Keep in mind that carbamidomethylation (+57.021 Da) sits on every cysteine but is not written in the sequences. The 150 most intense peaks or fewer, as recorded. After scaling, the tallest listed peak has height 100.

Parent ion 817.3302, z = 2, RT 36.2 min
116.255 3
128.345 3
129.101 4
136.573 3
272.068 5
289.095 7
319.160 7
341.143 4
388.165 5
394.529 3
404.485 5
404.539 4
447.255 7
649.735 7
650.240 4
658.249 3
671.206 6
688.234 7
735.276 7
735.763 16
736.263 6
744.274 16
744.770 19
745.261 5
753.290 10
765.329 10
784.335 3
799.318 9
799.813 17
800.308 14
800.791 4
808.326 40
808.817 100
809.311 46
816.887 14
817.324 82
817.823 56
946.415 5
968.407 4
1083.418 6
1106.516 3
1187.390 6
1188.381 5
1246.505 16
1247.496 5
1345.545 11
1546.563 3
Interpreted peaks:
319.160,y(3) +GDK
447.255,y(4) +K
946.415,y(8)
1083.418,y(9) +D(+21.98)
1246.505,y(10) +Y
1345.545,y(11) +V
753.290,y(12)(2+) +C
289.095,b(2) +QC
388.165,b(3) +V
688.234,b(5) +YD(+21.98)
1187.390,b(9)
658.249,b(10)(2+) +K
744.274,b(12)(2+) +GD
129.101,y(1)-H2O
744.770,y(12)-NH3(2+)
272.068,b(2)-NH3
671.206,b(5)-NH3
649.735,b(10)-NH3(2+)
735.276,b(12)-H2O(2+)
735.763,b(12)-NH3(2+)
808.326,prec-H2O(2+)
808.817,prec-NH3(2+)
817.324,prec(2+)
650.240,b(10)-NH3(2+) M+1
736.263,b(12)-NH3(2+) M+1
817.823,prec(2+) M+1
Sequence: QCVYDMCAHKGDK, carrying a sodium ion in place of a proton (+21.982 Da) at an undetermined site (probable)
Precursor neutral mass: 1632.646 Da

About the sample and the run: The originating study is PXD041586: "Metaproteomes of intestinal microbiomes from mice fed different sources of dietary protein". Sample details: strain: C57BL/6J; material: feces; treatment: 20% casein protein diet. Proteins were subjected to digestion with trypsin. Which instrument and fragmentation? Q Exactive HF and HCD.